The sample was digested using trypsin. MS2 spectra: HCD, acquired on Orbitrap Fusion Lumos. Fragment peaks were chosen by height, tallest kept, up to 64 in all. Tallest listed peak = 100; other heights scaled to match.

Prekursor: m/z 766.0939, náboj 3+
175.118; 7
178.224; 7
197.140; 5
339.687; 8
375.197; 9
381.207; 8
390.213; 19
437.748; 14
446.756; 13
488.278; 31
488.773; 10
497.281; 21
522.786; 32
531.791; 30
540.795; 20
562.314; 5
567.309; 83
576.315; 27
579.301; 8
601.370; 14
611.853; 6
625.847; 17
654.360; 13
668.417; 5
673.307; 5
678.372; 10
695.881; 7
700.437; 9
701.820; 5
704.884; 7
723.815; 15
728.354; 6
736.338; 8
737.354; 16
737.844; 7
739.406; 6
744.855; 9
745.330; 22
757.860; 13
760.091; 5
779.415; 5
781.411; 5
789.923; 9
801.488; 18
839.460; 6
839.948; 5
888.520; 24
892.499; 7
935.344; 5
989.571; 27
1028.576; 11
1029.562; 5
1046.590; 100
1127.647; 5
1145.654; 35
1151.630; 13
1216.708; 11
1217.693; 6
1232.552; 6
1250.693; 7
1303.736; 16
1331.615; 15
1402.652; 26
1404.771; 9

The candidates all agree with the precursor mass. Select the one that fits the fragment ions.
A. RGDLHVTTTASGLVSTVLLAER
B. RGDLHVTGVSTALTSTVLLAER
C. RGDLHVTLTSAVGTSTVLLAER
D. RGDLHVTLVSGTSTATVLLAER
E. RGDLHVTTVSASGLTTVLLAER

Candidate C.

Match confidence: 99%
Marked peaks:
175.118,y1+
339.687,b6++
375.197,y3+
381.207,b7-H2O++
390.213,b7++
437.748,b8-H2O++
446.756,b8++
488.278,y4+
488.773,b9-NH3++
497.281,b9++
531.791,b10-H2O++
540.795,b10++
567.309,b11-H2O++
576.315,b11++
579.301,b5+
601.370,y5+
625.847,b12++
654.360,b13++
678.372,b6+
695.881,b14-H2O++
700.437,y6+
704.884,b14++
760.091,precursor-H2O+++
779.415,b7+
789.923,b16-H2O++
801.488,y7+
839.460,b17-H2O++
839.948,b17-NH3++
888.520,y8+
892.499,b8+
989.571,y9+
1028.576,y10-H2O+
1029.562,y10-NH3+
1046.590,y10+
1127.647,y11-H2O+
1145.654,y11+
1151.630,b11+
1216.708,y12+
1250.693,b12+
1303.736,y13+
1404.771,y14+